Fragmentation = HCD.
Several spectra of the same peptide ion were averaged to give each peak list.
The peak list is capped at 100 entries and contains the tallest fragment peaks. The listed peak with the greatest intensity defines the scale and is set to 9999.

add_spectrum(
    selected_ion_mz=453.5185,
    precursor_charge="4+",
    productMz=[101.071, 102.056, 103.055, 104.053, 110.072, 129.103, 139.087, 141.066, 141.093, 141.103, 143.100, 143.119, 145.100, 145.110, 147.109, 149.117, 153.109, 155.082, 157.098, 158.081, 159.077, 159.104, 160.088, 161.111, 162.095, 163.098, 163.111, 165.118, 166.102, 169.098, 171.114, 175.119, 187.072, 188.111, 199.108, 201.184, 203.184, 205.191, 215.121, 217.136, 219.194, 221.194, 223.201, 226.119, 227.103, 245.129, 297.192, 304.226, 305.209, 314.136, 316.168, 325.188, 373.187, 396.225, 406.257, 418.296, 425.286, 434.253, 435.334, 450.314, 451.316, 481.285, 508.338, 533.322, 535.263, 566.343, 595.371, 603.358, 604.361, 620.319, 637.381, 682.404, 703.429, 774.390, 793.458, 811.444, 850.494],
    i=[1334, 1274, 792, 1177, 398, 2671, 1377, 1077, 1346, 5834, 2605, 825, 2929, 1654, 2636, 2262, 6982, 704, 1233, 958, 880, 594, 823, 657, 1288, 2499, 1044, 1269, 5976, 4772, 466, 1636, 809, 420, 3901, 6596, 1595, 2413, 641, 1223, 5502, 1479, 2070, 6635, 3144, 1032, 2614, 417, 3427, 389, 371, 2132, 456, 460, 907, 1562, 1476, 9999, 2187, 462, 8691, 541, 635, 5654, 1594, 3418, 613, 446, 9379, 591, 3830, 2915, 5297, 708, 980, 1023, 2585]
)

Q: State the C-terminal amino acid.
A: The residue is lysine (K).

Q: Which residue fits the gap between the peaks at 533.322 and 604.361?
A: Here the gap is 71.039, a match for alanine (A) with its residue mass of 71.037.

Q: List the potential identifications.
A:
- [+304.2054]-EVAVFPAGVADK[+304.2054]	0.99

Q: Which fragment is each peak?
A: 451.316 y1+, 566.343 y2+, 637.381 y3+, 481.285 y7++, 434.253 b1+, 533.322 b2+, 604.361 b3+, 703.429 b4+, 850.494 b5+, 406.257 a1+, 226.119 int. PAG, 316.168 int. FPA, 325.188 int. PAGV, 373.187 int. FPAG, 396.225 int. PAGVA, 102.056 immonium E, 305.209 tag ion

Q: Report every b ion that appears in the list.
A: b1, b2, b3, b4 and b5.

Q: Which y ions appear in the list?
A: y1, y2, y3 and y7.